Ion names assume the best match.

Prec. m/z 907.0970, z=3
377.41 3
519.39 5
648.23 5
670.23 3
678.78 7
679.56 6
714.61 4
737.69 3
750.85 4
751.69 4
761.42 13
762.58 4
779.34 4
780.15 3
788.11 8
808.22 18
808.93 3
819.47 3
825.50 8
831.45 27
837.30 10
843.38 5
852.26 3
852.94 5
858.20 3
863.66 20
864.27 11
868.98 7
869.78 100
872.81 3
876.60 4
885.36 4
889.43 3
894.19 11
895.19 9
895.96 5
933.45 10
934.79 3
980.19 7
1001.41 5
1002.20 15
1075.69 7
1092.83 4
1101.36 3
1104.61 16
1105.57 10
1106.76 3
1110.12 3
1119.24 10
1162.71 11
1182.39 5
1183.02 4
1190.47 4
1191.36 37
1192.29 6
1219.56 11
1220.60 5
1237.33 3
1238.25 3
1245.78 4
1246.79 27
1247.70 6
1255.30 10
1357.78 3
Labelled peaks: y3 +TTR = 377.41 | y5 +AA = 519.39 | y6 +E = 648.23 | y7 +I = 761.42 | y8 +D = 876.60 | y9 +G = 933.45 | y11 +GN = 1104.61 | y12 +N[+0.9840] = 1219.56 | y13++ +H = 678.78 | y14++ +A = 714.61 | y15++ +F = 788.11 | y18++ +WLE = 1002.20 | y19++ +F = 1075.69 | y20++ +S = 1119.24 | y21++ +S = 1162.71 | y22++ +G = 1191.36 | y23++ +Q = 1255.30 | y24+++ +P = 869.78 | b13++ = 750.85 | b14++ +N[+0.9840] = 808.22 | b16++ +GN = 894.19 | y23+++ or b15++ = 837.30 | y7 iso1 = 762.58 | y11 iso1 = 1105.57 | y12 iso1 = 1220.60
Best hit: LPQGSSFWLEFAHN[+0.9840]GNGDIEAATTR
Chance of being right: 75%
Not ruled out: LPQGSSFWLEFAHNGN[+0.9840]GDIEAATTR [20%]

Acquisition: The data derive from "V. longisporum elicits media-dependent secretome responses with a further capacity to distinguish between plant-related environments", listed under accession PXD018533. The sample under study is from Verticillium longisporum. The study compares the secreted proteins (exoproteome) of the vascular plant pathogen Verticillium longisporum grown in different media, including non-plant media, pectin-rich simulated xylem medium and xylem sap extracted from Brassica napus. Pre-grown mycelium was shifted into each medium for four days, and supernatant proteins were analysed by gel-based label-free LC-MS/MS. Digestion: trypsin. Precursors were fragmented using CID; instrument: LTQ Orbitrap Velos. Fragment m/z values are accurate only to about 0.5.